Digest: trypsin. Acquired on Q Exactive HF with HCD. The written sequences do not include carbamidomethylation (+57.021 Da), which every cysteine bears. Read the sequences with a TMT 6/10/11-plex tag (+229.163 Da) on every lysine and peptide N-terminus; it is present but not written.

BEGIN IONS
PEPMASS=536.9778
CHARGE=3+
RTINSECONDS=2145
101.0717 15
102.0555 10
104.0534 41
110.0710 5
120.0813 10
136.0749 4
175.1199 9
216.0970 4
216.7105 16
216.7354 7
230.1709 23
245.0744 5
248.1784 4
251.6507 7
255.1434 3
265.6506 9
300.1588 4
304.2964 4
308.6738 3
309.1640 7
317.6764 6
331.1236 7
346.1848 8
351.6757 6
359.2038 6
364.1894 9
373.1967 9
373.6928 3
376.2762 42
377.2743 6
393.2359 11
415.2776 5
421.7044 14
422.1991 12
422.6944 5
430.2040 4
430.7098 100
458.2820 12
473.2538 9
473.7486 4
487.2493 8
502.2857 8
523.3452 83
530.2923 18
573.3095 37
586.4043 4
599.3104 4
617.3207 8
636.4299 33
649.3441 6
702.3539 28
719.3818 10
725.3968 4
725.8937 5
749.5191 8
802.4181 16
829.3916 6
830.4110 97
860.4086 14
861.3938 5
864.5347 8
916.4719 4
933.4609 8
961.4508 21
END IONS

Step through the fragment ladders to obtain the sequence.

The uncharged mass of the precursor at m/z 536.9778 (3+) is 1607.912 Da.

Reading the y ions from the C-terminus, with water plus a proton (19.018) as the start:
y1 376.2762: +357.2584 = K(+229.16)
y2 523.3452: +147.0690 = F
y3 636.4299: +113.0847 = L/I
y4 749.5191: +113.0892 = L/I
y5 864.5347: +115.0156 = D
MH+ exceeds the last y ion by 744.38, corresponding to an unresolved gap

Take a proton (1.007) as the start and read the b series from the N-terminus:
b1 393.2359: +392.2286 = Y with the terminal +229.16
b2 530.2923: +137.0564 = H
b3 617.3207: +87.0284 = S
b5 860.4086: +243.0879 = maybe D + Q, or E + N, or G + W; order not shown

Given the precursor mass, the b ion at 617.3207 and the y ion at 864.5347 break bonds that are 128.07 apart: Q

YHSQDLLFK matches; calculated mass 1607.908 Da. The ladders do not distinguish L from I.

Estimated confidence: 99%
Identified fragments: y1 at 376.2762 | y2 at 523.3452 | y3 at 636.4299 | y4 at 749.5191 | y5 at 864.5347 | b1 at 393.2359 | b2 at 530.2923 | b2^2 at 265.6506 | b3 at 617.3207 | b3^2 at 309.1640 | b4^2 at 373.1967 | b5 at 860.4086 | b5^2 at 430.7098 | b6^2 at 487.2493 | b3-18 at 599.3104 | b3-18^2 at 300.1588 | b4-18^2 at 364.1894 | b5-18^2 at 421.7044 | b5-17^2 at 422.1991 | int(SQ) at 216.0970 | int(SQD) at 331.1236 | imm(Q) at 101.0717 | imm(H) at 110.0710 | imm(F) at 120.0813 | imm(Y) at 136.0749 | tag ion at 230.1709